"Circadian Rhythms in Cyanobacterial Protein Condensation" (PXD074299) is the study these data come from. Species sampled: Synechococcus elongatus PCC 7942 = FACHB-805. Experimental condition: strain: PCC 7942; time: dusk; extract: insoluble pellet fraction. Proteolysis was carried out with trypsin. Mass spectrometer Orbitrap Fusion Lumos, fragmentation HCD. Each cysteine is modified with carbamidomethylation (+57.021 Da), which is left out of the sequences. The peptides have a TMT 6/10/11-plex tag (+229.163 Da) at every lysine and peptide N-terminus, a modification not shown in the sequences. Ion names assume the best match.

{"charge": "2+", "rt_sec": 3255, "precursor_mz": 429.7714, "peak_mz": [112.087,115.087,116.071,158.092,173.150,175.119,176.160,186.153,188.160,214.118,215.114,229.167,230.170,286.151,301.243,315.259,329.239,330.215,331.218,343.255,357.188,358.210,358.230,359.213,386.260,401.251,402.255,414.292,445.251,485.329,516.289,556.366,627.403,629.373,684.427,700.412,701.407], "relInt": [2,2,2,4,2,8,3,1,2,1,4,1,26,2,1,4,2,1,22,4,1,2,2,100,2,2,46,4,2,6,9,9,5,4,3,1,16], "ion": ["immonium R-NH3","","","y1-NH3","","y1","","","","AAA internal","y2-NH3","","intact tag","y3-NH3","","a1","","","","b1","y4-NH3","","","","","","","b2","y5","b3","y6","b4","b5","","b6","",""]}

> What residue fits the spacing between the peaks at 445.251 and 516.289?
A difference of 71.038 is observed; it matches alanine (A), residue mass 71.037.

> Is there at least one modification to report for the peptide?
No, there is none to report.

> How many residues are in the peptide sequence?
It has 7 residues.

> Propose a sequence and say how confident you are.
IAAAAGR, confident

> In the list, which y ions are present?
y1, y5 and y6.

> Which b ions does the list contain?
b1, b2, b3, b4, b5 and b6.

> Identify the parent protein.
Arginine biosynthesis bifunctional protein ArgJ (argJ, Q5MZY1, Synechococcus sp.), residues 325 to 331 (other genes whose proteins hold it: 1).

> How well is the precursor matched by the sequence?
m/z (calc) = 429.7716; error = -0.4 ppm.